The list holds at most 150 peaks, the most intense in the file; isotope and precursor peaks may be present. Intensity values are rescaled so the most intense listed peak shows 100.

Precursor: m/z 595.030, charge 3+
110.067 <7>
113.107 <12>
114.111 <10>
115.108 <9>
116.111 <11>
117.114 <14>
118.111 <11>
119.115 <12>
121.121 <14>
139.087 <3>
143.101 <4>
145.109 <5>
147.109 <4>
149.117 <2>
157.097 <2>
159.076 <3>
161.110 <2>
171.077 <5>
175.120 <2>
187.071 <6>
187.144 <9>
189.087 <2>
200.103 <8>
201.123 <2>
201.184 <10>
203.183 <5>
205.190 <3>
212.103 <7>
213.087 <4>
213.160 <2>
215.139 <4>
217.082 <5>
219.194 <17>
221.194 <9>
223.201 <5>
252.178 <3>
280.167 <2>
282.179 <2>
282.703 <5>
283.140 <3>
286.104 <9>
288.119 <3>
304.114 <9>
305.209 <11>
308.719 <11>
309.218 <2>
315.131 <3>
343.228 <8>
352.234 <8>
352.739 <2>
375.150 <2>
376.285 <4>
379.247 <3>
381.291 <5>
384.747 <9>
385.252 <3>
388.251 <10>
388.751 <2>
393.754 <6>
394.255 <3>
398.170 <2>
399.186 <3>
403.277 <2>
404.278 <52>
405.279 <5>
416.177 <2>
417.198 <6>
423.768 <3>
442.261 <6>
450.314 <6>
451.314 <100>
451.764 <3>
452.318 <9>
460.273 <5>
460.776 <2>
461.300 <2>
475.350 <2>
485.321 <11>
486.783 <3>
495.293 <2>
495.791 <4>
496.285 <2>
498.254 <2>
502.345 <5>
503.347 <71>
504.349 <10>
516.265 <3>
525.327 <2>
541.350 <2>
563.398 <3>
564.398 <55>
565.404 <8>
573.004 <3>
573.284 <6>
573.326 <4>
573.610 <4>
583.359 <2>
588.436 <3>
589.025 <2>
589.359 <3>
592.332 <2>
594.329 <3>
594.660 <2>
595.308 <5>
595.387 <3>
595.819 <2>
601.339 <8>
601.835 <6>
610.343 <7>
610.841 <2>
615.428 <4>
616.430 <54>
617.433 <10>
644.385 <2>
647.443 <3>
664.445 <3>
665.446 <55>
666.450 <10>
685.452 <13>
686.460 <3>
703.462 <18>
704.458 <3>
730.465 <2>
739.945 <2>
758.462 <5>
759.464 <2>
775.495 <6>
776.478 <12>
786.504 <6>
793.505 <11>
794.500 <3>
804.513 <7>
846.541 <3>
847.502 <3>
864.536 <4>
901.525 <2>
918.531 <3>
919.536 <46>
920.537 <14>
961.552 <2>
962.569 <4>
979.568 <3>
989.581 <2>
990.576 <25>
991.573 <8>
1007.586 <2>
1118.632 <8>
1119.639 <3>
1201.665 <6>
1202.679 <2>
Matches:
1. [iTRAQ8plex]-VVLSTDAQTLK[iTRAQ8plex], 99%
Mods: an iTRAQ 8-plex tag on the N-terminus and an iTRAQ 8-plex tag on K11
Share of listed intensity explained: 72%
Neutral mass: 1782.068 Da
Annotated peaks: 113.107 tag reporter, 114.111 tag reporter, 115.108 tag reporter, 116.111 tag reporter, 117.114 tag reporter, 118.111 tag reporter, 119.115 tag reporter, 121.121 tag reporter, 159.076 DA-CO internal, 171.077 ST-H2O internal, 187.071 DA internal, 187.144 TL-CO internal, 189.087 ST internal, 200.103 AQ internal, 201.123 LS internal, 213.160 VL internal, 215.139 TL internal, 217.082 TD internal, 282.703 y2 2+, 286.104 STD-H2O internal, 288.119 TDA internal, 304.114 STD internal, 305.209 cleaved tag, 315.131 DAQ internal, 375.150 STDA internal, 376.285 a1, 388.251 y4-H2O 2+, 388.751 y4-H2O 2+ isotope, 404.278 b1, 405.279 b1 isotope, 416.177 TDAQ internal, 417.198 LSTD internal, 423.768 y5-H2O 2+, 451.314 y1, 452.318 y1 isotope, 475.350 a2, 503.347 b2, 504.349 b2 isotope, 564.398 y2, 565.404 y2 isotope, 588.436 a3, 589.025 parent-H2O 3+, 589.359 parent-H2O 3+ isotope, 616.430 b3, 617.433 b3 isotope, 665.446 y3, 666.450 y3 isotope, 685.452 b4-H2O, 686.460 b4-H2O isotope, 703.462 b4, 775.495 y4-H2O, 776.478 y4-NH3, 786.504 b5-H2O, 793.505 y4, 804.513 b5, 864.536 y5, 901.525 b6-H2O, 919.536 b6, 920.537 b6 isotope, 961.552 y6-H2O, 979.568 y6, 990.576 b7, 991.573 b7 isotope, 1118.632 b8, 1119.639 b8 isotope, 1201.665 b9-H2O, 1202.679 b9-H2O isotope

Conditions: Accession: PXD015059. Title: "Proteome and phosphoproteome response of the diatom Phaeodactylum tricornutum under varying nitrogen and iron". Organism of origin: Phaeodactylum tricornutum. Conditions of this sample: material: cells. The protein sample was treated with trypsin for digestion. The instrument was LTQ Orbitrap Velos.